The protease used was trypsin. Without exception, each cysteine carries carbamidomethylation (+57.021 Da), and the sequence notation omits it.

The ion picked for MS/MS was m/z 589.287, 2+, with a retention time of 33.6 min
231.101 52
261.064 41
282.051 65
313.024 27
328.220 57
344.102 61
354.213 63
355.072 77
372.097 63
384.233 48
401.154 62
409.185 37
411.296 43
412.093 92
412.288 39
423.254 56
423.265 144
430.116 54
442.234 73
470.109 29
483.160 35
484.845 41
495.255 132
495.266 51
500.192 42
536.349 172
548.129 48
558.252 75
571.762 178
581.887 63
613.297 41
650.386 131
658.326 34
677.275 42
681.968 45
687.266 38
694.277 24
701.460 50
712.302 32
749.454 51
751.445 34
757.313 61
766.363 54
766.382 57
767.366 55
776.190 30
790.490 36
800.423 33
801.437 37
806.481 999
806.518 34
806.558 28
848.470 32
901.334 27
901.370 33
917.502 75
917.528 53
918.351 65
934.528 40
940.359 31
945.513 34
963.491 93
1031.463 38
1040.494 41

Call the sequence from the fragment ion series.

The precursor at m/z 589.287, charge 2+, has a neutral mass of 1176.559 Da.

Reading from the C-terminal end, the y series starts at water plus a proton (19.018):
y 423.265: +404.247 = residues left unassigned
y 536.349: +113.084 = L/I
y 650.386: +114.037 = N
y 749.454: +99.068 = V
y 806.481: +57.027 = G
y 934.528: +128.047 = Q
Subtracting the last y ion from MH+: 243.04 = Y(+79.97)

Stepping through the b ions from the N-terminus, beginning from a proton (1.007):
b 372.097: +371.090 = residues left unassigned
b 1031.463: +659.366 = residues left unassigned
MH+ minus water minus the last b ion: 128.09 = K

b 1031.463 plus y 423.265 differs from the neutral mass plus two protons by 276.15 = possibly L/I + Y (order not shown)

Combined: Y[+79.9663]QGVNL[gap 276.15]K. These steps give only the mass of each gap. L stands for leucine or isoleucine, which have the same mass.

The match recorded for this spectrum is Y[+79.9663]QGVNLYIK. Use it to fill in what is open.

The gap of 276.15 is YI, calculated 276.147.
Calculated mass 1176.558 Da; observed 1176.559 Da.

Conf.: 99%
Explained peaks: 344.102 = a2, 355.072 = b2-NH3, 372.097 = b2, 412.093 = b3-NH3, 423.265 = y3, 536.349 = y4, 650.386 = y5, 749.454 = y6, 806.481 = y7, 901.334 = b7-NH3, 917.502 = y8-NH3, 934.528 = y8, 1031.463 = b8